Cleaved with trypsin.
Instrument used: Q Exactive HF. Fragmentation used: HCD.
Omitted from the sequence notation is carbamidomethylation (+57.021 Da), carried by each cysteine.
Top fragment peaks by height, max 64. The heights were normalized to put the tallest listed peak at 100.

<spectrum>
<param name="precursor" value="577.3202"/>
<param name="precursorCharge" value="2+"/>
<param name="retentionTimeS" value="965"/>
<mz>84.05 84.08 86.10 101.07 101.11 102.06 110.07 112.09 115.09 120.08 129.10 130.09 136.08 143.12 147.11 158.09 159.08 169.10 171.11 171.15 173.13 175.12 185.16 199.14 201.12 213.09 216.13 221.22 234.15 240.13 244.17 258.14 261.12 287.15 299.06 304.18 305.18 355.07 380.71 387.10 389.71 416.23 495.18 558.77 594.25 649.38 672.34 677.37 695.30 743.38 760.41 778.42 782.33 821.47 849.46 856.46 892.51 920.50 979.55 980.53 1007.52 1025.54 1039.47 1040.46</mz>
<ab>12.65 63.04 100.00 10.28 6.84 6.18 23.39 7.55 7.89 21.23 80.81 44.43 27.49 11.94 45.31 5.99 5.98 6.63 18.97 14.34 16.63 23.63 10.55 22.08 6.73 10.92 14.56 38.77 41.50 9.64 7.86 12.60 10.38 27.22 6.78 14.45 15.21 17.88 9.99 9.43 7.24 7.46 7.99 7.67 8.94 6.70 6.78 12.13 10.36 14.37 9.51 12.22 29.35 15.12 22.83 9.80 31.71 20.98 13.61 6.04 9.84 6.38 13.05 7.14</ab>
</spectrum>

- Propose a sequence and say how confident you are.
  FRPYLTAASK (firm, 99%)

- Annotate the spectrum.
  84.08  imm K-17
86.10  imm L/I
101.11  imm K
112.09  imm R-17
120.08  imm F
129.10  y1-18
130.09  y1-17
136.08  imm Y
147.11  y1
159.08  internal AS
216.13  y2-18
234.15  y2
261.12  internal PY
287.15  b2-17
304.18  b2
305.18  y3
380.71  b6-18^2
389.71  b6^2
416.23  b7-18^2
649.38  a5
677.37  b5
760.41  b6-18
778.42  b6
821.47  a7
849.46  b7
892.51  a8
920.50  b8
1007.52  b9

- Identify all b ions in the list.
  b2, b5, b6, b7, b8 and b9.

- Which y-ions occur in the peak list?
  y1, y2 and y3.